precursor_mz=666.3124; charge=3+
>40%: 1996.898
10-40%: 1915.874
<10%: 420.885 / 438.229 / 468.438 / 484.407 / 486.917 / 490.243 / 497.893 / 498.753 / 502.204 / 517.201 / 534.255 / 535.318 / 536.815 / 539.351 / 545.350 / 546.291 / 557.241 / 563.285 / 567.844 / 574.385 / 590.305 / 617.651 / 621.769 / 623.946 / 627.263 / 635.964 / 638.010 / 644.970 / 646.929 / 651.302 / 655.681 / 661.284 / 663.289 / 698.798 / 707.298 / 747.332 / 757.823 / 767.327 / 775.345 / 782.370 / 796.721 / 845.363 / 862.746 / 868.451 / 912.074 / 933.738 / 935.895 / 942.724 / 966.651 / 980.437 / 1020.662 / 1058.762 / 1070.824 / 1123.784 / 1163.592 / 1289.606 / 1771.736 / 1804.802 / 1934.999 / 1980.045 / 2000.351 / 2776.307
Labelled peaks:
b8-NH3 2+ 490.24
b8 2+ 498.75
y11 2+ 621.77
p-CH4SO 3+ 644.97
y7 767.33
y15 1771.74
y16-CH4SO 1804.80
Candidate: KPDREEIQM[Oxidation]SNM[Oxidation]GSNTK
ID confidence: 0.90
Close rivals: nothing close
PTMs: oxidation on M9 and oxidation on M12; Chemical formula: C78H133N25O32S2; Theoretical neutral mass: 1995.8990 Da; Mass error: +8.2 ppm; Share of listed intensity explained: 7%; Cleavages seen: 4 of 16; Protein match: Catenin delta-1 (CTNND1, O60716); Protein positions: 882-898; Species: Homo sapiens; Observed mass: 1995.915 Da

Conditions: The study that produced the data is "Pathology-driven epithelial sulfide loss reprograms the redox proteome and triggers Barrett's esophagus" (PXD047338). The specimen is from Homo sapiens. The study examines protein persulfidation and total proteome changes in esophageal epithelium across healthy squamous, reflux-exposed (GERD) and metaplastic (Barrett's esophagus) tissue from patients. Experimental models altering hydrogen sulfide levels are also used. Sample conditions: material: esophageal biopsy. Digestion was done with trypsin. Acquired on timsTOF Pro 2.